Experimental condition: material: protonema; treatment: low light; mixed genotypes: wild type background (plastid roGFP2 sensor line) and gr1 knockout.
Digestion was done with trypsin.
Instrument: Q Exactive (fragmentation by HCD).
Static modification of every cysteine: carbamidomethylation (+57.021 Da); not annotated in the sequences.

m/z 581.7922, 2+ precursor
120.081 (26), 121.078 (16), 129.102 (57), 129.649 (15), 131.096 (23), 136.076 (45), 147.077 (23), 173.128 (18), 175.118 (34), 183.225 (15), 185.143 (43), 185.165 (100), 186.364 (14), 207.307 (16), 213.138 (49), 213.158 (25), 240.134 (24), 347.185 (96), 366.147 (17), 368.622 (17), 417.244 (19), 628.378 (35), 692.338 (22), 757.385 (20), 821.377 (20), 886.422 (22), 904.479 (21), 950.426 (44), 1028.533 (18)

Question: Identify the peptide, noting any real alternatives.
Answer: VLEEQM[Oxidation]EIR [very strong]

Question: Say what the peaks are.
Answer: 185.165 a2, 950.426 y7, 175.118 y1, 213.158 b2, 886.422 y7-CH4SO, 692.338 y5, 757.385 y6-CH4SO, 821.377 y6, 417.244 y3

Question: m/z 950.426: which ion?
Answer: For m/z 950.426, the assignment is y7: the last 7 residues (EEQMEIR), charge 1+.

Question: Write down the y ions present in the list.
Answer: y1, y3, y5, y6 and y7.

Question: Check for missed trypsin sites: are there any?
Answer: None present.